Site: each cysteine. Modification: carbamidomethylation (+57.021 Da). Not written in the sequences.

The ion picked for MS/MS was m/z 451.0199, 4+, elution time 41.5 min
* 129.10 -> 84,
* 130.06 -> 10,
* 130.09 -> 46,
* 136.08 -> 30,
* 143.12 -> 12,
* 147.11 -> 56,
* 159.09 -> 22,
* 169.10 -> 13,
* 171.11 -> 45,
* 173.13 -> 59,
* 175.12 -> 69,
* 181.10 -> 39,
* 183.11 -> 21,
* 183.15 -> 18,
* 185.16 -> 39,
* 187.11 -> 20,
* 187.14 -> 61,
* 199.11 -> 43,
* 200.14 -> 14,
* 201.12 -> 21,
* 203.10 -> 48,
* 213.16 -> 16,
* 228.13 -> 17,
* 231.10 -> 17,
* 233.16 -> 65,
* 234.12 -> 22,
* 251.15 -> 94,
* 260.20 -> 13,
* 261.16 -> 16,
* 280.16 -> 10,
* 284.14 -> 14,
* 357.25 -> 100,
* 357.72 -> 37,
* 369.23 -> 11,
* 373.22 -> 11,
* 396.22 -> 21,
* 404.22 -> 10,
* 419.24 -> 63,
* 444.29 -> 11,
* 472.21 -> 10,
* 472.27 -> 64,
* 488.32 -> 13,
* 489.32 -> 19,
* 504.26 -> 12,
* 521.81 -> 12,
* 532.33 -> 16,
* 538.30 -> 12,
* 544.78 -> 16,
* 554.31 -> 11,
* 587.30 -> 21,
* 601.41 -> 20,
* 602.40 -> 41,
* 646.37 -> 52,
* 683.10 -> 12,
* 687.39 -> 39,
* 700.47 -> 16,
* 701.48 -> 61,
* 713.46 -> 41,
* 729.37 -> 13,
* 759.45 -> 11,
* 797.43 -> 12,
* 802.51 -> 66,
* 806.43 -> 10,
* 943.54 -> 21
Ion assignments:
147.11	y1 +K
260.20	y2 +L
357.25	y3 +P
713.46	y6 +EKV
943.54	y8 +TE
472.27	y8++
521.81	y9++ +V
251.15	b2 +LH
419.24	b4 +PA
532.33	b5 +L
646.37	b6 +N
759.45	b7 +L
129.10	y1-H2O
130.09	y1-NH3
396.22	internal PALN
Best hit: LHPALNLVTEEKVPLK, probability 99%
Modifications: none; Molecular formula: C83H141N21O23; Calculated monoisotopic mass: 1800.0509 Da; Mass error: -0.2 ppm; Bonds covered: 10 of 15; From protein: AMP-binding enzyme domain-containing protein (TGGT1_247760, S7WH93); Location: 294-309; Organism: Toxoplasma gondii; Observed mass: 1800.050 Da; Order not fixed by the main ion series: L1-H2, P3-A4, T9-E10, E11-V13

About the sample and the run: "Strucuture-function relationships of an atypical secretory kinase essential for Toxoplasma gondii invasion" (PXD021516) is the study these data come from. The sample analysed here came from Toxoplasma gondii GT1. Toxoplasma gondii tachyzoites with the rhoptry kinase RON13 knocked down were compared with parental parasites. RON4 was immunoprecipitated and analysed by mass spectrometry to study the RON complex. The study aims to show how RON13 affects phosphorylation and invasion. The peptides result from digestion with trypsin. Run on Q Exactive Plus.